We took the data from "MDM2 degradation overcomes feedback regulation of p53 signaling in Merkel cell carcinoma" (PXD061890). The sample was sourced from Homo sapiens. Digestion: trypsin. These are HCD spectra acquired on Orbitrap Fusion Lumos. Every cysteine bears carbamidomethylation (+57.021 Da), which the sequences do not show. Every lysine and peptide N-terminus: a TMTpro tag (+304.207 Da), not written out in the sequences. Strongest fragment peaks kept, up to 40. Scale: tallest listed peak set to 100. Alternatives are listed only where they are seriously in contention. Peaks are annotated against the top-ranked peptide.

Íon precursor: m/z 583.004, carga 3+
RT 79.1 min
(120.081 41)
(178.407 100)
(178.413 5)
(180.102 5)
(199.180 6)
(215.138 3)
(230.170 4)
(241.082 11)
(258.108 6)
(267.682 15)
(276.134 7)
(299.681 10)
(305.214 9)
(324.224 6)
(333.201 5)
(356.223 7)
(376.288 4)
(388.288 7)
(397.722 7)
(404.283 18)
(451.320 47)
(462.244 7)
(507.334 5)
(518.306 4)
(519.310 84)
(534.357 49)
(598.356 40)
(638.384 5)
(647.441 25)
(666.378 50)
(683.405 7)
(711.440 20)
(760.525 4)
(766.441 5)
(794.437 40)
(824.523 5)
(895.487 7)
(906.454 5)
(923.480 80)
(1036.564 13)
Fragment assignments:
- y1 +K, 451.32
- y2 +M[Oxidation], 598.36
- y2++, 299.68
- y3 +L, 711.44
- y3++, 356.22
- y4 +L, 824.52
- b1 +V, 404.28
- b2 +D, 519.31
- b3 +F, 666.38
- b4 +Q, 794.44
- b5 +E, 923.48
- b6 +L, 1036.56
- y2-CH4SO, 534.36
- y2-CH4SO++, 267.68
- y3-CH4SO, 647.44
- y3-CH4SO++, 324.22
- y4-CH4SO, 760.53
- b5-NH3, 906.45
- a1, 376.29
- a3, 638.38
- a4, 766.44
- a5, 895.49
- internal QE, 258.11
- internal FQ, 276.13
- imm(F), 120.08
- intact tag, 305.21
Peptide call: VDFQELLM[Oxidation]K (confidence 0.99)
Modified residues: oxidation on M8
Theoretical neutral mass: 1745.9883 Da
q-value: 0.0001
Source protein: Calcineurin-binding protein cabin-1 (CABIN1, Q9Y6J0)
Order taken from the database: none